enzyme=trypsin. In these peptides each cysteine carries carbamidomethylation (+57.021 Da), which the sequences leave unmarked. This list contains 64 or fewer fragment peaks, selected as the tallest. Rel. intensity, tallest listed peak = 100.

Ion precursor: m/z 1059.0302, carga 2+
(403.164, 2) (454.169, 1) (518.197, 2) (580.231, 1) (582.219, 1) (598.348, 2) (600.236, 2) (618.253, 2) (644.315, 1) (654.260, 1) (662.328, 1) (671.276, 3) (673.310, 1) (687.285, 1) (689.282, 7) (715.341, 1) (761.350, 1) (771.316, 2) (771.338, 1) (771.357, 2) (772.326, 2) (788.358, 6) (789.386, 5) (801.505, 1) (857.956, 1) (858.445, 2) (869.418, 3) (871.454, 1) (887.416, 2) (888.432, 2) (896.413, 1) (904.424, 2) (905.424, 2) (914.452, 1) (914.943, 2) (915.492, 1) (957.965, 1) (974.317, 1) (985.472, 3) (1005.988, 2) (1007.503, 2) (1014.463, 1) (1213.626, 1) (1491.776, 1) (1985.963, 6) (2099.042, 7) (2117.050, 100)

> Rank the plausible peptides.
ECINTAVVNIVNGADKESAL
Probability correct: 0.99

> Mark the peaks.
403.164 [b3], 600.236 [b5-H2O], 618.253 [b5], 644.315 [y6-H2O], 662.328 [y6], 671.276 [b6-H2O], 689.282 [b6], 771.338 [b7-NH3], 788.358 [b7], 857.956 [y17²⁺], 869.418 [b8-H2O], 887.416 [b8], 904.424 [y9], 905.424 [y9 13C], 914.452 [b17²⁺], 957.965 [b18²⁺], 1213.626 [b11], 1985.963 [b19], 2117.050 [precursor]

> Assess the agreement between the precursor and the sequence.
theoretical_mz=1059.0308; error=-0.6 ppm.

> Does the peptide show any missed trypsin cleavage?
Yes, 1; the enzyme did not cut after K16.

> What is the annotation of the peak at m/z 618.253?
Peak m/z 618.253 -> b5: the first 5 residues (ECINT), charge 1+.